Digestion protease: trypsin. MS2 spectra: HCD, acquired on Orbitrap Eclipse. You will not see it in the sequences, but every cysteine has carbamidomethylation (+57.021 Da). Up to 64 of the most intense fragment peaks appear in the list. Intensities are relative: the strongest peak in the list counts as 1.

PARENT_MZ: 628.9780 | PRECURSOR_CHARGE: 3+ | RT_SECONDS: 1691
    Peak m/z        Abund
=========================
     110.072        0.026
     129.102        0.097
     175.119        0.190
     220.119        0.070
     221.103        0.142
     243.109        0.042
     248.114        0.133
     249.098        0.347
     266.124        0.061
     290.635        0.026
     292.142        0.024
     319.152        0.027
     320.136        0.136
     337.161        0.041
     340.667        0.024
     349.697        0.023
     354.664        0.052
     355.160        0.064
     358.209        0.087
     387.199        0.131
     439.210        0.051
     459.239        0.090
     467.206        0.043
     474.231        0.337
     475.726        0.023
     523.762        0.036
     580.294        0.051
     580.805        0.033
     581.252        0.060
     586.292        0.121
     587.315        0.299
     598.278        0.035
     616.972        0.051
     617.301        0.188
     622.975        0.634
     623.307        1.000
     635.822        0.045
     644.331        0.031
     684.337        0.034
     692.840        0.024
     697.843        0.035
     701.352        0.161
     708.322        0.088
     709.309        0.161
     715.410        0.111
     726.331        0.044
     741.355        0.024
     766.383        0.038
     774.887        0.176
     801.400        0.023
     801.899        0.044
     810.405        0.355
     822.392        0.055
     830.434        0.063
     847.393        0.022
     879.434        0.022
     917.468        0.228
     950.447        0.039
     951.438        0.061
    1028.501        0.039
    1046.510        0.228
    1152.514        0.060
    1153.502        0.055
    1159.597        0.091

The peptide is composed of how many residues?
16 residues long.

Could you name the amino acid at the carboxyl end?
Arginine [R].

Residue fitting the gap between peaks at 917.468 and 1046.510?
The gap equals 129.042 and corresponds to glutamate (E), which has a residue mass of 129.043.

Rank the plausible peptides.
QHAFNQLESDKLSPDR
Conf.: 0.99
Other candidates: none close

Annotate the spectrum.
mz,ion
175.119,y1 +R
387.199,y3 +PD
474.231,y4 +S
587.315,y5 +L
715.410,y6 +K
358.209,y6(2+)
830.434,y7 +D
917.468,y8 +S
459.239,y8(2+)
1046.510,y9 +E
523.762,y9(2+)
1159.597,y10 +L
644.331,y11(2+) +Q
701.352,y12(2+) +N
774.887,y13(2+) +F
810.405,y14(2+) +A
586.292,y15(3+) +H
266.124,b2 +QH
337.161,b3 +A
598.278,b5 +FN
726.331,b6 +Q
349.697,y6-NH3(2+)
1028.501,y9-H2O
635.822,y11-NH3(2+)
692.840,y12-NH3(2+)
801.400,y14-H2O(2+)
801.899,y14-NH3(2+)
248.114,b2-H2O
249.098,b2-NH3
319.152,b3-H2O
320.136,b3-NH3
467.206,b4-NH3
581.252,b5-NH3
290.635,b5-H2O(2+)
708.322,b6-H2O
709.309,b6-NH3
354.664,b6-H2O(2+)
355.160,b6-NH3(2+)
822.392,b7-NH3
950.447,b8-H2O
951.438,b8-NH3
475.726,b8-H2O(2+)
1152.514,b10-H2O
1153.502,b10-NH3
697.843,b12-NH3(2+)
741.355,b13-NH3(2+)
847.393,b15-NH3(2+)
622.975,parent-H2O(3+)
623.307,parent-NH3(3+)
243.109,internal NQ
110.072,imm. H